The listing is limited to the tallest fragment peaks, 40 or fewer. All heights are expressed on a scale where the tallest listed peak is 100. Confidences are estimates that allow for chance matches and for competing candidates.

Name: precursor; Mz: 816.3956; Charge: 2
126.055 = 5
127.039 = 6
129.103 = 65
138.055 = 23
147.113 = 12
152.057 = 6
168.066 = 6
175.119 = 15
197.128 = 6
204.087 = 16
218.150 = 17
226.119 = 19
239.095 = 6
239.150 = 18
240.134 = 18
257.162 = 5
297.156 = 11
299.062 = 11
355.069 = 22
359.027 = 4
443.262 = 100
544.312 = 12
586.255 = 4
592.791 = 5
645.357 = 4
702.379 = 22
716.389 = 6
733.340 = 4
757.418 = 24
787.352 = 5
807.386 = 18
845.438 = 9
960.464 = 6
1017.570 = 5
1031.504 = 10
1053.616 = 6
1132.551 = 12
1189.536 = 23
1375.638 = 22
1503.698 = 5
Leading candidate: KQNETADEATTPQAK - very high, 99%
Theoretical neutral mass: 1630.7798 Da
Precursor error: -2.0 ppm
Share of listed intensity explained: 67%
Backbone bonds with an ion: 12 of 14
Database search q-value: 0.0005
Source protein: Nucleolar and coiled-body phosphoprotein 1 (Nolc1, E9Q5C9)
Protein positions: 590-604
Measured neutral mass: 1630.777 Da
Order not shown by the fragments: N3-E4, P12-Q13
Assignments:
129.103 y1-H2O+
147.113 y1+
218.150 y2+
226.119 int PQ
239.150 b2-H2O+
240.134 b2-NH3+
257.162 b2+
297.156 int PQA
443.262 y4+
544.312 y5+
645.357 y6+
716.389 y7+
787.352 b7+
807.386 parent-H2O++
845.438 y8+
960.464 y9+
1031.504 y10+
1132.551 y11+
1189.536 b11+
1375.638 y13+
1503.698 y14+

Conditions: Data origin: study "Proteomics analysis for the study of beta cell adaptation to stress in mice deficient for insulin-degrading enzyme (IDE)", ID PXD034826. Sample source (organism): Mus musculus. The sample: strain: NOD; material: pancreatic islets. Proteins were subjected to digestion with trypsin. Run on timsTOF. Where isotope peaks gave a fragment's charge, it was converted to its singly charged m/z.